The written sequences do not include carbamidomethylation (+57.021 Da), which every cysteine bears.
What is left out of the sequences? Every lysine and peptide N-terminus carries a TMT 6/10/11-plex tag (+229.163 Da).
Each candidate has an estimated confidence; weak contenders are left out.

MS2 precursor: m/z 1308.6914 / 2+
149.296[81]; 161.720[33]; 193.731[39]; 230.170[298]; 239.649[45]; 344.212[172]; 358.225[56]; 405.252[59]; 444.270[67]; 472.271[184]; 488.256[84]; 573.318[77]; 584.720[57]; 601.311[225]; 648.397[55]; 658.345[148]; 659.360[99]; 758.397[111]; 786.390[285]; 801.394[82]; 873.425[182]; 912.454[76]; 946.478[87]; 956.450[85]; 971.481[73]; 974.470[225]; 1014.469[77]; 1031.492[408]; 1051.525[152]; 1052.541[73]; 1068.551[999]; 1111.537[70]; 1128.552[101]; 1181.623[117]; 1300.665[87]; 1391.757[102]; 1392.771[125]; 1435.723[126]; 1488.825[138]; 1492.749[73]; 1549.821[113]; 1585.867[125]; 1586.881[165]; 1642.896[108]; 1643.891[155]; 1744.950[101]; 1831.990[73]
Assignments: {"230.170": "cleaved tag", "344.212": "b1", "444.270": "a2", "472.271": "b2", "488.256": "y5", "573.318": "a3", "601.311": "b3", "758.397": "a5", "786.390": "b5", "801.394": "y8", "873.425": "b6", "946.478": "a7", "956.450": "b7-H2O", "974.470": "b7", "1014.469": "b8-NH3", "1031.492": "b8", "1051.525": "y11-NH3", "1068.551": "y11", "1128.552": "b9", "1181.623": "y12", "1391.757": "y14", "1392.771": "y14 M+1", "1435.723": "b12", "1488.825": "y15", "1585.867": "y16", "1586.881": "y16 M+1", "1642.896": "y17", "1643.891": "y17 M+1"}
Proposed peptide: NQEGQSTGPPPLIPGLGQQGAQGR
Probability: 99%
Molecular formula: C108[13C]4H183N34[15N]O37 | Theoretical neutral mass: 2615.3619 Da | Mass error: +2.4 ppm | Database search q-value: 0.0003 | Neutral mass: 2615.368 Da | Termini: one end was not made by the enzyme

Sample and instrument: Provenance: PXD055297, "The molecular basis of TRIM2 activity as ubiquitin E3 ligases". Species listed for the study: Homo sapiens and Mus musculus. Conditions of this sample: method: TMT isobaric labelling, high pH reversed-phase fractionation, nanoLC-MS/MS DDA; fraction: fraction 10. Proteolysis was carried out with trypsin. Peptide fragmentation: HCD.